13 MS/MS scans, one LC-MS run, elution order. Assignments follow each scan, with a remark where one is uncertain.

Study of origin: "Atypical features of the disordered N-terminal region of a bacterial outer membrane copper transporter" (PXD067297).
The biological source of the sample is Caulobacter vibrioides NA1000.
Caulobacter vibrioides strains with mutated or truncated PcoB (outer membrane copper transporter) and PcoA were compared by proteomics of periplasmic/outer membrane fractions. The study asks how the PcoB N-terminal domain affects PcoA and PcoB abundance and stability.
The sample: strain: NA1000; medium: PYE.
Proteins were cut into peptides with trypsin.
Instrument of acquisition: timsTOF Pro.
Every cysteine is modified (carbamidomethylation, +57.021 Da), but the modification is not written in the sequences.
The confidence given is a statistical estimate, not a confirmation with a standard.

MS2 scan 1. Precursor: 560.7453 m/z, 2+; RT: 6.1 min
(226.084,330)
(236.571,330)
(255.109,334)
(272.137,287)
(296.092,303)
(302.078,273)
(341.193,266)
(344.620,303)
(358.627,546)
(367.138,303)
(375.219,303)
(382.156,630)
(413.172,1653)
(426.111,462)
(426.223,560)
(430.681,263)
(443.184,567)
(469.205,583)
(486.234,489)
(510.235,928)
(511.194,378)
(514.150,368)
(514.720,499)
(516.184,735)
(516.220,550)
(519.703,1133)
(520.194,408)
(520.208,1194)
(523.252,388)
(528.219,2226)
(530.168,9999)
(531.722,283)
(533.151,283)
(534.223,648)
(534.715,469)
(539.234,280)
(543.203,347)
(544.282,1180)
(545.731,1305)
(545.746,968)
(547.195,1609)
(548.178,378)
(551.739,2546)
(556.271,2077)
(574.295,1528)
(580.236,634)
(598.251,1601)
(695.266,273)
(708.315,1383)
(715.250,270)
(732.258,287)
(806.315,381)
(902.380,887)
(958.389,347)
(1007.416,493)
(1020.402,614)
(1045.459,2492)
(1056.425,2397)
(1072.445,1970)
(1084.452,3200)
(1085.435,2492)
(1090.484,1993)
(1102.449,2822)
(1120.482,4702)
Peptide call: unknown
Neutral mass: 1119.476 Da

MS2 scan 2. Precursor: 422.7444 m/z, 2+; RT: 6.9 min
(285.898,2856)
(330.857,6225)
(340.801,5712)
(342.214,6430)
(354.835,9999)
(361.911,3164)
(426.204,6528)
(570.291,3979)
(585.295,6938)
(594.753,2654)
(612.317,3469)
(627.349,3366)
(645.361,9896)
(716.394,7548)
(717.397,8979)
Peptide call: KAAADGLAK, 85%
Mods: none; Intensity explained: 31%; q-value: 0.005; Neutral mass: 843.474 Da
Peak identities: 645.361 -> y7 | 716.394 -> y8 | 342.214 -> b4 | 627.349 -> b7

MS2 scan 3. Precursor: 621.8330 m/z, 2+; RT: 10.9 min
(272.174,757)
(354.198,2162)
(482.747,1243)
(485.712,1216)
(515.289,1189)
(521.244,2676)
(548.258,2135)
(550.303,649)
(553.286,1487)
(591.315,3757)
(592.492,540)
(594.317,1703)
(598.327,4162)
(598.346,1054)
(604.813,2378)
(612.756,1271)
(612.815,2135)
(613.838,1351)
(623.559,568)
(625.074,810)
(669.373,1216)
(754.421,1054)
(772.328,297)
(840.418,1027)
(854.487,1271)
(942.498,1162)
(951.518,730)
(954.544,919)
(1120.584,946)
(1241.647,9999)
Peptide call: GYAPGKAPPASAR, 75%
Neutral mass: 1241.651 Da
Peak identities: 598.327 -> y6 | 669.373 -> y7 | 854.487 -> y9

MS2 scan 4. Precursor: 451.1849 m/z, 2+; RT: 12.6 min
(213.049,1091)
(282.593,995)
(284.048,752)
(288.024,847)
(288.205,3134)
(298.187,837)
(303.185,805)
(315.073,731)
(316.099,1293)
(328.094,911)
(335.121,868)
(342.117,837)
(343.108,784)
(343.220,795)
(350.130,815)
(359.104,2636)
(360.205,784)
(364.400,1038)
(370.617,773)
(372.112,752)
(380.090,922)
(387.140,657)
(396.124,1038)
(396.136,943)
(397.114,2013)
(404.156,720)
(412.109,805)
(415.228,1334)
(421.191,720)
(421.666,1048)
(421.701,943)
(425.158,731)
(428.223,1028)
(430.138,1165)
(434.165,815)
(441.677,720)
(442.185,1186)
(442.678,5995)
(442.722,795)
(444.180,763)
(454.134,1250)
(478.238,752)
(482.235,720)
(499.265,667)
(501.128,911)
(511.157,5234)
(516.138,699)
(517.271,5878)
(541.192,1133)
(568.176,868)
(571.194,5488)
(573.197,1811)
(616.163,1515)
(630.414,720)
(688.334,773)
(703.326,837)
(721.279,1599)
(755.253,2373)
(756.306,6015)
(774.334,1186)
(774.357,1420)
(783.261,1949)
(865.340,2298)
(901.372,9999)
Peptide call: unknown
Neutral mass: 900.355 Da

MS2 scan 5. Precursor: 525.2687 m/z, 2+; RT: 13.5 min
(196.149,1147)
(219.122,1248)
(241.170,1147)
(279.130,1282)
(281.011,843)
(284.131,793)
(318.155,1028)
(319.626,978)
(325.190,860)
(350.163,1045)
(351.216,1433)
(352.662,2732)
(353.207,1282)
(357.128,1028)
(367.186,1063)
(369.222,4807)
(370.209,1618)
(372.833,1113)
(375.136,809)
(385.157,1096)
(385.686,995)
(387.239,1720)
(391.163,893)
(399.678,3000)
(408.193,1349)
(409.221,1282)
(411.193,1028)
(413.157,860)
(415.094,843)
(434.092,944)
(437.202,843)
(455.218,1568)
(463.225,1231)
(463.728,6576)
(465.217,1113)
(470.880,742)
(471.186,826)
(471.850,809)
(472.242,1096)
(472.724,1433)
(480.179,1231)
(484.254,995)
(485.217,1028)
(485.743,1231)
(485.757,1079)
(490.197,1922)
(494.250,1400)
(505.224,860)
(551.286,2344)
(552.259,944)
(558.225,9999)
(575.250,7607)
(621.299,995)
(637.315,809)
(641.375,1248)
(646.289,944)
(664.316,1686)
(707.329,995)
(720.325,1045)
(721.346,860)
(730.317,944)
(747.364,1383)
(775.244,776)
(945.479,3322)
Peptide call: no peptide assigned
Neutral mass: 1048.523 Da

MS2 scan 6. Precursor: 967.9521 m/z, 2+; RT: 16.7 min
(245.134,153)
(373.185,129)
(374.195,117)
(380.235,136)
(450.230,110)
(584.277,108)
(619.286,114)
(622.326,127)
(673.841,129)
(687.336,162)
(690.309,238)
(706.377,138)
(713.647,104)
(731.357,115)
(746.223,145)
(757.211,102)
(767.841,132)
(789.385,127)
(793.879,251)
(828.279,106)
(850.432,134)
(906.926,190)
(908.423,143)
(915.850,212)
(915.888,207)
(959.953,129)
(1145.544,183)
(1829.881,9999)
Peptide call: unidentified
Neutral mass: 1933.890 Da

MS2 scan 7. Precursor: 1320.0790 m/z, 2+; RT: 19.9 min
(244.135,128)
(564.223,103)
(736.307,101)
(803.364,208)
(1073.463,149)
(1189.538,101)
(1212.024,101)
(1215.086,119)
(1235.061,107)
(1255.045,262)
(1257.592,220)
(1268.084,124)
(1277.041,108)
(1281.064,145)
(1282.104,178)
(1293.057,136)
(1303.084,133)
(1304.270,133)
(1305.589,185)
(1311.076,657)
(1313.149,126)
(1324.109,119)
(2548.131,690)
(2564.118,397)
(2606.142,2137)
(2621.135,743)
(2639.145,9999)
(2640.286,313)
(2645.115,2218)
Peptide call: no peptide assigned
Neutral mass: 2638.143 Da

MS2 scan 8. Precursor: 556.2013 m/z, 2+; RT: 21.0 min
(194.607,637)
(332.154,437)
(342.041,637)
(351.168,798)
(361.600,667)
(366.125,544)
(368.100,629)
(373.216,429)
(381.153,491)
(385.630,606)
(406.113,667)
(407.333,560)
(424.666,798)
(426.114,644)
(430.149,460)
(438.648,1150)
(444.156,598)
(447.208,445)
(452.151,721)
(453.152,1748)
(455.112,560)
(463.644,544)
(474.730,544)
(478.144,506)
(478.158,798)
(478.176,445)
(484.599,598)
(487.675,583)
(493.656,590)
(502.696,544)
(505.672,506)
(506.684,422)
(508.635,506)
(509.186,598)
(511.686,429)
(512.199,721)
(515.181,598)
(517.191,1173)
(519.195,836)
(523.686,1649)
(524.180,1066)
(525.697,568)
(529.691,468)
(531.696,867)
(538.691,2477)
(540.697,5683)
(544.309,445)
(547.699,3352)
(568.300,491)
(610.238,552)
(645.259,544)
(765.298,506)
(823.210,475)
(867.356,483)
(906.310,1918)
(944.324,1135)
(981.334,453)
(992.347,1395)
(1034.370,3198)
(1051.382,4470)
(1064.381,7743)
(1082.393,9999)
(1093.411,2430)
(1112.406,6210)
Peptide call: unidentified
Neutral mass: 1110.388 Da

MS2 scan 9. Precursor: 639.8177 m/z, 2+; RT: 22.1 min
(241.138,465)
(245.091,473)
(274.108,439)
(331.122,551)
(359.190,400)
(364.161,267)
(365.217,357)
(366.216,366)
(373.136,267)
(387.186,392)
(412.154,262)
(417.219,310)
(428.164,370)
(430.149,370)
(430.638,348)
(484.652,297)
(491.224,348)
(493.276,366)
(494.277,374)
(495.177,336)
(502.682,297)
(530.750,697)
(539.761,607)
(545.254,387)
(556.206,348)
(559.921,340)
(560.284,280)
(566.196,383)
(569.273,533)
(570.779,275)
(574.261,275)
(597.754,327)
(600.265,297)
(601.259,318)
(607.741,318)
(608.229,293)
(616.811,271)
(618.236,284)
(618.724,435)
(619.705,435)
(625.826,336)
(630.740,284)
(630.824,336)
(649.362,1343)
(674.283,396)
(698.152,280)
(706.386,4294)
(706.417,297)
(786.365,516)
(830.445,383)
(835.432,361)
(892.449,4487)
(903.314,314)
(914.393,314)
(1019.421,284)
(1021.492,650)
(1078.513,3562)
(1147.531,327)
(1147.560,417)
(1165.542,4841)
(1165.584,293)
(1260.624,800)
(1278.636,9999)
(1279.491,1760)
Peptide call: no confident match
Neutral mass: 1277.621 Da

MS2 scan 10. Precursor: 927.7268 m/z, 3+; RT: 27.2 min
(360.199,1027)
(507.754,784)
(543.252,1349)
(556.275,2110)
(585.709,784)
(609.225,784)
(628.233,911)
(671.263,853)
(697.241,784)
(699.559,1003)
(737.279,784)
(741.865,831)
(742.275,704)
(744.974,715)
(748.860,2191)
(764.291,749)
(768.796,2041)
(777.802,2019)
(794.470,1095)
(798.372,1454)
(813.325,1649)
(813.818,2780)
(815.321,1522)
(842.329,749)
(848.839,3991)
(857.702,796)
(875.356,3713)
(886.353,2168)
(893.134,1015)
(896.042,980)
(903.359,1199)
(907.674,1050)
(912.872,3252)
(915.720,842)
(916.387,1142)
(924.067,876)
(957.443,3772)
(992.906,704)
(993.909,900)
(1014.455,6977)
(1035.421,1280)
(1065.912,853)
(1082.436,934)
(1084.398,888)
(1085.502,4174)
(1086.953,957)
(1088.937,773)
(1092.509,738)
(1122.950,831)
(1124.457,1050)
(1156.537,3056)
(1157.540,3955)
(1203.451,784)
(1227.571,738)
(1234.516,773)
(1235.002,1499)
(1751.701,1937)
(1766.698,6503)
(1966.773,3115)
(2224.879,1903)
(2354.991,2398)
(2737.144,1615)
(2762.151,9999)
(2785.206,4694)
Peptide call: none found
Neutral mass: 2780.159 Da

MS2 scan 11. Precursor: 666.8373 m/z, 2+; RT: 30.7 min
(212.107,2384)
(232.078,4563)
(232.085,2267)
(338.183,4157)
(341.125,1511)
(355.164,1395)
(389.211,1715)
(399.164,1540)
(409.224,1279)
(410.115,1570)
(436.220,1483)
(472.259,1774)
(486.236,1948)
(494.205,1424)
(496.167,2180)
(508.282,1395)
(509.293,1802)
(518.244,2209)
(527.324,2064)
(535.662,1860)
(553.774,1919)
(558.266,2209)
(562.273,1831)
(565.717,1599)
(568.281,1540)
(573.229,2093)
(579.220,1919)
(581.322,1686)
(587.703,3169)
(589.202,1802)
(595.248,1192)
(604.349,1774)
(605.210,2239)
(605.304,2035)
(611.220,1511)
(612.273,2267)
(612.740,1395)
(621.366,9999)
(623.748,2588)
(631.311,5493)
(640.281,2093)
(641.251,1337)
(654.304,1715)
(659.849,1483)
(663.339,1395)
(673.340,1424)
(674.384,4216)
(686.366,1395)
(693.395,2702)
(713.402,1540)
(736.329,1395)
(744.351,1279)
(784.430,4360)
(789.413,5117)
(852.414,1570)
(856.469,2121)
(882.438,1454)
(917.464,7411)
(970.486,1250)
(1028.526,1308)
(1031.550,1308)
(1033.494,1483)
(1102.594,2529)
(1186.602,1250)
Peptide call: ACALQDALTVDR, 70%
Neutral mass: 1331.660 Da
Peak identities: 389.211 -> y3 | 674.384 -> y6 | 789.413 -> y7 | 917.464 -> y8 | 631.311 -> y11²⁺ | 232.078 -> b2 | 472.259 -> y4-H2O

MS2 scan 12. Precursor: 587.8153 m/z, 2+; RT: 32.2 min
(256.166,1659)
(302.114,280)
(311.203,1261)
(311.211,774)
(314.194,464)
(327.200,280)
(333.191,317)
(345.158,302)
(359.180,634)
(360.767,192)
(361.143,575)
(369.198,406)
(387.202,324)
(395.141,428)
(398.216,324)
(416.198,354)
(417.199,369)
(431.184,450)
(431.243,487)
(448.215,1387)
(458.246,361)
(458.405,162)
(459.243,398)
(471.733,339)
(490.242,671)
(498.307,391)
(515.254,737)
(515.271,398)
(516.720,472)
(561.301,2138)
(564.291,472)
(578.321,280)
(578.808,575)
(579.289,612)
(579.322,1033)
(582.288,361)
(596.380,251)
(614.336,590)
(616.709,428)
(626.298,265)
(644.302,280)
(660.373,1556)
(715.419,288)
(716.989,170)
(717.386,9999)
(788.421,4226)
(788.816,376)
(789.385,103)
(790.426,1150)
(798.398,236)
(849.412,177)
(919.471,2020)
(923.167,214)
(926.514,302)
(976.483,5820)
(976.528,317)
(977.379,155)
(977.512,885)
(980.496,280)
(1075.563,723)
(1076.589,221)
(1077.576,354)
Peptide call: not identified
Neutral mass: 1173.616 Da

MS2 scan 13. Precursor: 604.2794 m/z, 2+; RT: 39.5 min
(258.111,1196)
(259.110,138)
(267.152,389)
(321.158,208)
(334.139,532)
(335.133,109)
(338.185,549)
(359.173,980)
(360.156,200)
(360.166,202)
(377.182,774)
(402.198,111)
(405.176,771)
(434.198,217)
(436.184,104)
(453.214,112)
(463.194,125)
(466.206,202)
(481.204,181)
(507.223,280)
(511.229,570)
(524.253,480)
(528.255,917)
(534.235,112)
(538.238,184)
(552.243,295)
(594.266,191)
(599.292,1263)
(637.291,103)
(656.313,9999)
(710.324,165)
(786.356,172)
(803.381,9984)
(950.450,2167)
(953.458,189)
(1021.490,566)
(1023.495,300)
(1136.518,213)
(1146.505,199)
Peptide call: no confident match
Neutral mass: 1206.544 Da